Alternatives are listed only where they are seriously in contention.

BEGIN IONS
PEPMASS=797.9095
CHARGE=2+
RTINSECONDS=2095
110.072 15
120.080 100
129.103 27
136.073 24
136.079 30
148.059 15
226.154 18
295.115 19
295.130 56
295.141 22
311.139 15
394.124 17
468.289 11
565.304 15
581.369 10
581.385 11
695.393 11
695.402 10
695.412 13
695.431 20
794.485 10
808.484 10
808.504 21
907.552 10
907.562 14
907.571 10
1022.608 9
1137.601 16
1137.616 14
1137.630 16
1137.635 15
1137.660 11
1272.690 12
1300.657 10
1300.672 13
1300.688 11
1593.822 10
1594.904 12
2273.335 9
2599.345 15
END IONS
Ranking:
  LPKEINLVDDYFE - 99%
Mods: none | Theoretical neutral mass: 1593.7926 Da | Error: +7.4 ppm | Bonds covered: 9 of 12 | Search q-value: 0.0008 | Protein match: Tumor necrosis factor alpha-induced protein 3 (TNFAIP3, P21580) | Position in protein: 335-347 | Taxon: Homo sapiens | Observed mass: 1593.804 Da | Order not shown by the fragments: L1-E4
Interpreted peaks: 120.080: imm(F), 136.073: imm(Y), 148.059: y1+, 226.154: internal PK, 295.130: y2+, 311.139: internal YF, 394.124: internal DDY, 468.289: b4+, 581.369: b5+, 695.412: b6+, 808.484: b7+, 907.562: b8+, 1022.608: b9+, 1137.616: b10+, 1272.690: a11+, 1300.672: b11+

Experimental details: The specimen is from Homo sapiens. Experimental condition: run type: fraction series; strain: IHW09063; material: HLA-homozygous B lymphoblastoid cells; medium: RPMI with 15% fetal bovine serum and sodium pyruvate; extract: HLA-DQ-bound peptides (SPVL3 antibody affinity eluate); fraction: RP-HPLC fraction 25. No protease was used to prepare these peptides. The instrument used was TripleTOF 5600.